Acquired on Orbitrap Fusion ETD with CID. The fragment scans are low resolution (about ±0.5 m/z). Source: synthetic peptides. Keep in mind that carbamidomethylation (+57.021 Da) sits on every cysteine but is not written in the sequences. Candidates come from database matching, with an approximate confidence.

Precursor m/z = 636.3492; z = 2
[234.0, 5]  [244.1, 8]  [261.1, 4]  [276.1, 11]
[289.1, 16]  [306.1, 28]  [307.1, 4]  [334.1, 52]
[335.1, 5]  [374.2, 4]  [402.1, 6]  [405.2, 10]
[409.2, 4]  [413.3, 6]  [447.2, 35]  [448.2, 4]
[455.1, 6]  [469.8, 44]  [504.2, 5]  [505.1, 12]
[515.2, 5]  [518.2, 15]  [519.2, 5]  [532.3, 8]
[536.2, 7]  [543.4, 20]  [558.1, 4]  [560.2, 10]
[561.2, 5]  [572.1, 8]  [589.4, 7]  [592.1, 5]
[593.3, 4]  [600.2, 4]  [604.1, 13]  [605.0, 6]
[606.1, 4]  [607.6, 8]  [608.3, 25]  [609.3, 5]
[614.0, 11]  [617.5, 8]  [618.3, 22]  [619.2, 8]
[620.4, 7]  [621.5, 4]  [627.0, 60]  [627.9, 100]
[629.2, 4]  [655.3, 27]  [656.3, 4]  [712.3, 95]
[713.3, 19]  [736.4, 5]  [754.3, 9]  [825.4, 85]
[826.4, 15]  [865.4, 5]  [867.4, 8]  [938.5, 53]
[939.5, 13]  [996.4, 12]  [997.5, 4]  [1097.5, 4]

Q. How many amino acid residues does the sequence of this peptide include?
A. Number of residues: 10.

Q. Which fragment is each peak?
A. 276.1 = y2, 306.1 = a2, 334.1 = b2, 405.2 = y3, 413.3 = y7++, 447.2 = b3, 448.2 = b3 13C, 469.8 = y8++, 518.2 = y4, 519.2 = y4 13C, 532.3 = a4, 543.4 = y9++, 560.2 = b4, 561.2 = b4 13C, 589.4 = a5, 627.0 = precursor-H2O++, 655.3 = y5, 656.3 = y5 13C, 712.3 = y6, 713.3 = y6 13C, 736.4 = b6-H2O, 754.3 = b6, 825.4 = y7, 826.4 = y7 13C, 867.4 = b7, 938.5 = y8, 939.5 = y8 13C, 996.4 = b8, 997.5 = b8 13C, 1097.5 = b9

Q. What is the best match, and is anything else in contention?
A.
1. WFILGHLETR | very high

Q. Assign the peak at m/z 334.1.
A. The ion at m/z 334.1 is b2, corresponding to the first 2 residues (WF), charge 1+.